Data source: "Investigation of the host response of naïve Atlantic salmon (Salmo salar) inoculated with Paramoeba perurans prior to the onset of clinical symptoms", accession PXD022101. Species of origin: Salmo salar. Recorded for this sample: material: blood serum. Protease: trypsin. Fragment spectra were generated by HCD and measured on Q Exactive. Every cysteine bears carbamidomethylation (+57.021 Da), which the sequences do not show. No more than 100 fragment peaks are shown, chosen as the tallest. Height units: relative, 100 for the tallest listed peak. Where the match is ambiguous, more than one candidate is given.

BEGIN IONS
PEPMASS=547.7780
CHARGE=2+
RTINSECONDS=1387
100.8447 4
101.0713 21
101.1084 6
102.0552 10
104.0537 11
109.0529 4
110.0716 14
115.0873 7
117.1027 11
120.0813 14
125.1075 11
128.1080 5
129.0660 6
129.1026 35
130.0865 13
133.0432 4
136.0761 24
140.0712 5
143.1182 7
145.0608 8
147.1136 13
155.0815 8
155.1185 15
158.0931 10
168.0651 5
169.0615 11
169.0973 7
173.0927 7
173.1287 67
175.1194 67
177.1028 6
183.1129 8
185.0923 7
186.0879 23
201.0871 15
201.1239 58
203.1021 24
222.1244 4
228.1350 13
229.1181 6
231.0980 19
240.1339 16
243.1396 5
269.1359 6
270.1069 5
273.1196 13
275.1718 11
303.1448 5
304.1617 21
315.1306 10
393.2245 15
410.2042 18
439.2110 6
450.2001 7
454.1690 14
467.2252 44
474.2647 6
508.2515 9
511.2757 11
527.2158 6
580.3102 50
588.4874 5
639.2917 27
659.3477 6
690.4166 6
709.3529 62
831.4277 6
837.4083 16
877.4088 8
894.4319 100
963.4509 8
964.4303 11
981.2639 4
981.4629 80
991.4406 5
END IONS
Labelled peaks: 175.1194 y1 +R; 304.1617 y2 +E; 467.2252 y3 +Y; 580.3102 y4 +L; 709.3529 y5 +E; 837.4083 y6 +Q; 894.4319 y7 +G; 981.4629 y8 +S; 201.1239 b2 +LS; 158.0931 y1-17; 450.2001 y3-17; 410.2042 y6-18^2; 877.4088 y7-17; 439.2110 y7-17^2; 963.4509 y8-18; 964.4303 y8-17; 183.1129 b2-18; 240.1339 b3-18; 173.1287 a2; 145.0608 internal SG; 186.0879 internal GQ; 273.1196 internal SGQ; 315.1306 internal GQE; 101.0713 immonium Q; 102.0552 immonium E; 136.0761 immonium Y
Putative IDs: {"LSGQELYER": "confident, 99%"}
Chemical formula: C47H75N13O17 | Calculated mass: 1093.5404 Da | Precursor mass error: +1.0 ppm | Matched intensity: 62% | Bond coverage: 8 of 8 | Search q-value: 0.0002 | Protein's organism: Salmo salar | Order not fixed by the main ion series: none